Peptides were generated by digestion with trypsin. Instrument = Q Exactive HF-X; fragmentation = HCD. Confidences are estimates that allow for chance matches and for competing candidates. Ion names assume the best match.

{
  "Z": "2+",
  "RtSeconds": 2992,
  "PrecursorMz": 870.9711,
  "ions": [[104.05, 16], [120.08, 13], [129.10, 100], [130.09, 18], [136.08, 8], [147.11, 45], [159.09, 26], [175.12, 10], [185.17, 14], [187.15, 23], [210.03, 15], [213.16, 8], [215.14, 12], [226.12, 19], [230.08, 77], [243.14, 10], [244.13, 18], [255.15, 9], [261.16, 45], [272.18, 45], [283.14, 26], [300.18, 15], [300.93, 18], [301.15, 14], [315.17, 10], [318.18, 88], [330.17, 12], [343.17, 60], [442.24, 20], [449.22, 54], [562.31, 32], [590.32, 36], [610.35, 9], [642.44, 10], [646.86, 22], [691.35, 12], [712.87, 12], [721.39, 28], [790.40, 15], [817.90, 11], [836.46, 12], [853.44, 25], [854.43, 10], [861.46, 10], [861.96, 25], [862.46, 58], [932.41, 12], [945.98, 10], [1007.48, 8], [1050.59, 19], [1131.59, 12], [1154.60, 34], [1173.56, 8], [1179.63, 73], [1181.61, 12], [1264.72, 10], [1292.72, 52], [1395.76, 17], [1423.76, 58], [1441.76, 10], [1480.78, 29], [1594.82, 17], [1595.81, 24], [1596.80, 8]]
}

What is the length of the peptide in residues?
15 residues.

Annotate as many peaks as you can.
y1 +K 147.11, y2 +N 261.16, y3 +G 318.18, y4 +M 449.22, y5 +L 562.31, y6 +E 691.35, y10 1131.59, y13 +GPR 1441.76, y13++ 721.39, b2 +WI 300.18, b5 +GPR 610.35, b7 +PE 836.46, b9 +TI 1050.59, b10 +E 1179.63, b10++ 590.32, b11 +L 1292.72, b11++ 646.86, b12 +M 1423.76, b13 +G 1480.78, b14 +N 1594.82, y1-H2O 129.10, y1-NH3 130.09, y2-NH3 244.13, y3-NH3 301.15, y13-NH3++ 712.87, a2 272.18, a11 1264.72, a12 1395.76, prec-H2O++ 861.96, prec-NH3++ 862.46, int. TI-CO 187.15, int. TI 215.14, imm. M 104.05, imm. W 159.09, b14 isotope 1595.81

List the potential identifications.
WIGPRPETIELMGNK
Estimated probability: 99%
Alternative assignments: none close

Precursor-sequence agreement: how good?
Taking 870.9587 as the calculated m/z, the error equals +14.2 ppm.